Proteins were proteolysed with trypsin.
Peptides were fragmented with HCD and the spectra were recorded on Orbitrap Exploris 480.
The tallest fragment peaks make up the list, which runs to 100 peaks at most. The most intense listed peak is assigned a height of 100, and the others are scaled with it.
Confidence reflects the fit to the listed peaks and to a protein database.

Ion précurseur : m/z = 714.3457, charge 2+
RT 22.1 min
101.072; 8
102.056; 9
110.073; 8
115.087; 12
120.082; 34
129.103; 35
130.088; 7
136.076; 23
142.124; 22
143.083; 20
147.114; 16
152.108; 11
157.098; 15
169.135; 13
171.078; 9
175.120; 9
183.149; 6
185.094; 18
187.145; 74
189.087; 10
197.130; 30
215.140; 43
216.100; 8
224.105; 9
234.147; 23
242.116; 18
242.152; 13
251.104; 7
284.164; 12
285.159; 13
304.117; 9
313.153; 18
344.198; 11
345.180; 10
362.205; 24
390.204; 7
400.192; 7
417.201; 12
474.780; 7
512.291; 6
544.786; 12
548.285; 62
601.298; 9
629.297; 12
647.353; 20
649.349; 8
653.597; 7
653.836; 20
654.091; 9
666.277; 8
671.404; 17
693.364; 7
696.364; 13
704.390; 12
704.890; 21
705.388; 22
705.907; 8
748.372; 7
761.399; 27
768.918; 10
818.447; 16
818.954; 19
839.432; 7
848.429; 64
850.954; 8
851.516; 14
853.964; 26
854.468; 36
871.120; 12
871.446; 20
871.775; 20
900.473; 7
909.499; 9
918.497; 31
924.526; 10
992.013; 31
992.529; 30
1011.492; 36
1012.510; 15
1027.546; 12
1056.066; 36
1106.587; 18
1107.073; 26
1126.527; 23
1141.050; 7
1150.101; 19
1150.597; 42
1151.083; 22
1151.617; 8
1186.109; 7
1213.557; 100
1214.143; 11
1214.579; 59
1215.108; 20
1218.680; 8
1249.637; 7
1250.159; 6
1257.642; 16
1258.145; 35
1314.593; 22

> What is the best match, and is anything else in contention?
LTSDYSNVWQSK (confidence 0.99)

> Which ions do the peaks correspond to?
147.114 y1
234.147 y2
362.205 y3
548.285 y4
647.353 y5
761.399 y6
848.429 y7
1011.492 y8
1126.527 y9
1213.557 y10
1314.593 y11
215.140 b2
417.201 b4
129.103 y1-H2O
130.088 y1-NH3
344.198 y3-H2O
345.180 y3-NH3
197.130 b2-H2O
284.164 b3-H2O
187.145 a2
304.117 int. TSD
101.072 imm. Q
136.076 imm. Y

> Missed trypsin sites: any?
No, none.

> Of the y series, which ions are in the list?
y1, y2, y3, y4, y5, y6, y7, y8, y9, y10 and y11.

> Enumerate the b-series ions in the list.
b2 and b4.